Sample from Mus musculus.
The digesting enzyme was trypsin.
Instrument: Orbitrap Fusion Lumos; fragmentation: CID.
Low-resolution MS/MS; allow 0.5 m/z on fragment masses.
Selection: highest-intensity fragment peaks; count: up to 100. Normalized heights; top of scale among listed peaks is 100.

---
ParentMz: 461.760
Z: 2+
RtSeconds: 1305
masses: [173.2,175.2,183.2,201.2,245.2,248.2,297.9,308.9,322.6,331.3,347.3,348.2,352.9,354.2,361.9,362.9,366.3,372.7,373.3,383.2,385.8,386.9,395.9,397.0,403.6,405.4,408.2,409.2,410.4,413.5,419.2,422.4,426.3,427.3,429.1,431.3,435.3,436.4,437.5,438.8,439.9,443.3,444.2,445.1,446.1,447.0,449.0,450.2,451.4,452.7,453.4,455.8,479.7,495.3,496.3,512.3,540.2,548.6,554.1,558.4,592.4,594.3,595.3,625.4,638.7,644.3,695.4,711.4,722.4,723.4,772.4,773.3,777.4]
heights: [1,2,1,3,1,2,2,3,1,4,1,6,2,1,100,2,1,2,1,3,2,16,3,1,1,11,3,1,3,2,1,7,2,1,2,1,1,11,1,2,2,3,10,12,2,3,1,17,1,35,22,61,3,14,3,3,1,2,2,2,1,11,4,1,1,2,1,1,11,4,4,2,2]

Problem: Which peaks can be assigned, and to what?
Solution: {"361.9": "y6^2", "452.7": "parent-18^2", "495.3": "y4-17", "722.4": "y6", "405.4": "y7^2", "723.4": "y6+i", "496.3": "y4-17+i", "383.2": "y3", "201.2": "b2"}

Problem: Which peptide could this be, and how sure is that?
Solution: LSPLEHAR [95%]

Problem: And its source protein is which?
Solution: Rho GTPase-activating protein 44 (Arhgap44, Q5SSM3), residues 788 to 795.

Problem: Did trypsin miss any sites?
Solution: No site was missed.

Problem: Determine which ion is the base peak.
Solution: Peak m/z 361.9 -> y6^2: the last 6 residues (PLEHAR), charge 2+.

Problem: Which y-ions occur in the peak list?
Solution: y3, y6 and y7.